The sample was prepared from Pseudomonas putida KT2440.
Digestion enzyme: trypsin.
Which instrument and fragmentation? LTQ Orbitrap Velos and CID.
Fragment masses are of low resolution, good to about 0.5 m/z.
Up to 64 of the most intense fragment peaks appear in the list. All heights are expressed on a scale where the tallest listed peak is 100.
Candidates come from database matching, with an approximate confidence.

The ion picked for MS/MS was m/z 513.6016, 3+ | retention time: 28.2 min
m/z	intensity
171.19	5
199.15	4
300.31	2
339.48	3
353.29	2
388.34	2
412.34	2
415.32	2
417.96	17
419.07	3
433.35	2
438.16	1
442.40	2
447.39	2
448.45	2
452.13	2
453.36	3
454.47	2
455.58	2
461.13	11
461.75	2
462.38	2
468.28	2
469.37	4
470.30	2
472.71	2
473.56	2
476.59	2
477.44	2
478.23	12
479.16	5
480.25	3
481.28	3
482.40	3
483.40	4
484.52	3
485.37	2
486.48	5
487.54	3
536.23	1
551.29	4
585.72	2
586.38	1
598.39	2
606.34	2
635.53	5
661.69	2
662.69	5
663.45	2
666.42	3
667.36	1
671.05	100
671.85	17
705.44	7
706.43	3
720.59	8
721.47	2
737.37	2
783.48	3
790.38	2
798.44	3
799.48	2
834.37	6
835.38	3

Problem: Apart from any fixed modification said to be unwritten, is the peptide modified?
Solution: No, none to report.

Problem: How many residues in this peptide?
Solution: A total of 15 residues.

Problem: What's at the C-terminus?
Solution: K, that is, lysine.

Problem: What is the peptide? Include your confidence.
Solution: VVAVHQAPADYPSGK - 99%

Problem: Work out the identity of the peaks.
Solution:
y13++ 671.05
y8++ 417.96
a5 478.23
y14++ 720.59
b7 705.44
y8 834.37
y12++ 635.53
a2 171.19
b2 199.15
y5 551.29
y8 isotope 835.38
y9++ 453.36
y6 666.42
b7 isotope 706.43
b7++ 353.29
y4 388.34
y6 isotope 667.36

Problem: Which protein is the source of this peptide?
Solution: PhnB-like domain-containing protein (PP_3629, Q88GT8), residues 31 to 45.

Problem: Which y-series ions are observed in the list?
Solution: y4, y5, y6, y8, y9, y12, y13 and y14.

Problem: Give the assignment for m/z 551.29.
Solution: The peak at m/z 551.29 is the ion y5, which here means the last 5 residues (YPSGK), charge 1+.

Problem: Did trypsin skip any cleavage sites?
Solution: Zero.